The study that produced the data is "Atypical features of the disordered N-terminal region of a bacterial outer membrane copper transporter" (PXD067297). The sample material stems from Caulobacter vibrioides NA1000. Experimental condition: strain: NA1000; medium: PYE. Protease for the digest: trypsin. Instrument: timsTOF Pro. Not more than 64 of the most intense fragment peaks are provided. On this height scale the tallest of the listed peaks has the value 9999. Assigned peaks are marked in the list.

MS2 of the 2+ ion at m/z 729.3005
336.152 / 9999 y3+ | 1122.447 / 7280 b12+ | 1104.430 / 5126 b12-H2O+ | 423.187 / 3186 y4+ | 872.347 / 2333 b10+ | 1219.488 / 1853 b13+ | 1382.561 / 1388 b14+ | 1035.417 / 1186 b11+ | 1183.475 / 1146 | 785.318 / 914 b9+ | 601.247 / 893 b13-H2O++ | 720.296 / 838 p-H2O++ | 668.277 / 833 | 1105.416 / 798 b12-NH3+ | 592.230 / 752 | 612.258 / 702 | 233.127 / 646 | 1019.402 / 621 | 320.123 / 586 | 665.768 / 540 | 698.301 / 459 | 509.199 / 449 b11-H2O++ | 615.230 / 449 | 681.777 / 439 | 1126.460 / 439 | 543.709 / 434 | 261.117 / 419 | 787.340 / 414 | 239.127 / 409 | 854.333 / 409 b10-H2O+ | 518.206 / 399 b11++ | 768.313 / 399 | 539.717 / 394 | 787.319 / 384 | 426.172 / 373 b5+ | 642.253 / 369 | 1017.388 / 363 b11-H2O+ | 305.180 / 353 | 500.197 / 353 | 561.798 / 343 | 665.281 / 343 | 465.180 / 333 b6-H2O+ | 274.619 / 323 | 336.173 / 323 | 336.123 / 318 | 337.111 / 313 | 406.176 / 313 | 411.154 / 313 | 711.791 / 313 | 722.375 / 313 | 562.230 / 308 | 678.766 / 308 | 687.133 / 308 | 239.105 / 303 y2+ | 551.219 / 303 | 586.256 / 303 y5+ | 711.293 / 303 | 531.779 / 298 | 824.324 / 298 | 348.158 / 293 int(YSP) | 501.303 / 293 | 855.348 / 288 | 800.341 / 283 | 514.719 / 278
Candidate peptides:
- HGSGSGQSSSYSPYG	near certain, 99%
Monoisotopic mass: 1456.5855 Da; Error: +0.6 ppm; Explained intensity: 68%; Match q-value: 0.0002; Protein match: Hornerin (HRNR, Q86YZ3); Species: Homo sapiens; Termini: one end was not made by the enzyme; Residues the ladder does not order: H1-S5, G6-S9